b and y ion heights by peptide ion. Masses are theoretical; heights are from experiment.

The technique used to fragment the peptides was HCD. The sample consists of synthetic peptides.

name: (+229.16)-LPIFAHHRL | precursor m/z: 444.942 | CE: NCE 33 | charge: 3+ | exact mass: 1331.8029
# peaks
213.1346: 3 y3^2+
281.6641: 37 y4^2+
288.2030: 9 y2
317.1826: 13 y5^2+
343.2543: 100 b1
390.7168: 8 y6^2+
425.2619: 56 y3
440.3070: 13 b2
447.2589: 1 y7^2+
454.7814: 2 b6^2+
495.7852: 9 y8^2+
553.3911: 81 b3
562.3209: 44 y4
633.3580: 36 y5
700.4595: 27 b4
771.4966: 19 b5
780.4264: 23 y6
893.5104: 1 y7
908.5555: 2 b6

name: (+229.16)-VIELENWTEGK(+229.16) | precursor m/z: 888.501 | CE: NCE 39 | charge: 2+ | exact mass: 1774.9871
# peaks
329.2386: 100 b1
376.2757: 20 y1
433.2972: 62 y2
442.3227: 42 b2
562.3398: 30 y3
571.3653: 80 b3
663.3875: 39 y4
684.4493: 29 b4
813.4919: 37 b5
849.4668: 19 y5
927.5349: 28 b6
963.5097: 22 y6
1092.5522: 14 y7
1113.6141: 8 b7
1205.6364: 12 y8
1214.6619: 4 b8
1334.6790: 8 y9
1343.7045: 3 b9
1447.7631: 8 y10

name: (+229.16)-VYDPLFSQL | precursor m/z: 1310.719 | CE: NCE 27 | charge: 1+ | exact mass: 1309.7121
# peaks
329.2386: 9 b1
492.3019: 9 b2
494.2609: 1 y4
607.3289: 100 b3
704.3978: 16 y6
817.4657: 17 b5
819.4247: 2 y7
964.5341: 24 b6
982.4880: 2 y8
1051.5662: 12 b7
1179.6248: 11 b8

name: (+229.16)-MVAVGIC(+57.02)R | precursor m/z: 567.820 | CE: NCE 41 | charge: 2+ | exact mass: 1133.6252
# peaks
175.1190: 67 y1
335.1496: 13 y2
361.2107: 59 b1
448.2337: 4 y3
460.2791: 51 b2
505.2551: 15 y4
531.3162: 85 b3
604.3235: 12 y5
630.3846: 35 b4
675.3607: 25 y6
687.4061: 100 b5
774.4291: 30 y7
800.4902: 12 b6